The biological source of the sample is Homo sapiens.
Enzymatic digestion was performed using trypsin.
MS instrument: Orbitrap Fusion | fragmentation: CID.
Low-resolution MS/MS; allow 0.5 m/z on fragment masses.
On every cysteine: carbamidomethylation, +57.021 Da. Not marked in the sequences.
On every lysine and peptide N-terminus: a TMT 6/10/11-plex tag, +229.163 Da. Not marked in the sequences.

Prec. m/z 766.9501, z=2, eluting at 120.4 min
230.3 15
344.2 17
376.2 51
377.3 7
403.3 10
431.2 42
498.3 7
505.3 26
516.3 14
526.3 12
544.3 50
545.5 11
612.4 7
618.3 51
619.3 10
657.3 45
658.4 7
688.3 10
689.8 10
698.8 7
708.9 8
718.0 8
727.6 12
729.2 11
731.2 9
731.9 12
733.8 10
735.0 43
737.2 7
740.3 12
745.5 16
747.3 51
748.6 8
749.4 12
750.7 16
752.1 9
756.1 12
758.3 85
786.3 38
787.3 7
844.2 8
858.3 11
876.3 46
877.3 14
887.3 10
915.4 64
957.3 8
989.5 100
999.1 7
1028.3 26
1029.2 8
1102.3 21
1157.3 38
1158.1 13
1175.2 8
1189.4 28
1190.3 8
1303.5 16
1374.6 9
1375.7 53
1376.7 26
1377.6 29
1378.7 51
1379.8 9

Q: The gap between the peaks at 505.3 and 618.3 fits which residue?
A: The two peaks differ by 113.0; this matches leucine or isoleucine (L/I), residue mass 113.1.

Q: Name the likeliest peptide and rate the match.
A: NSILEELEK (highly likely, 90%); NSIIEELEK (less likely, 10%)
The I/L forms fit the peaks equally well.

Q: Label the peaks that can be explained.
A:
y1: 376.2
y2: 505.3
y3: 618.3
y4: 747.3
y5: 876.3
y6: 989.5
y8: 1189.4
b1: 344.2
b2: 431.2
b3: 544.3
b4: 657.3
b5: 786.3
b6: 915.4
b7: 1028.3
y5-H2O: 858.3
b3-H2O: 526.3
a2: 403.3
a3: 516.3
parent-H2O^2+: 758.3
y1 isotope: 377.3
b3 isotope: 545.5
y3 isotope: 619.3
b4 isotope: 658.4
b5 isotope: 787.3
y5 isotope: 877.3
b7 isotope: 1029.2
y8 isotope: 1190.3

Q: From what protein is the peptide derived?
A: Calmodulin-regulated spectrin-associated protein 1 (CAMSAP1, Q5T5Y3), residues 1498 to 1506 (not unique: other genes encoding it, 1).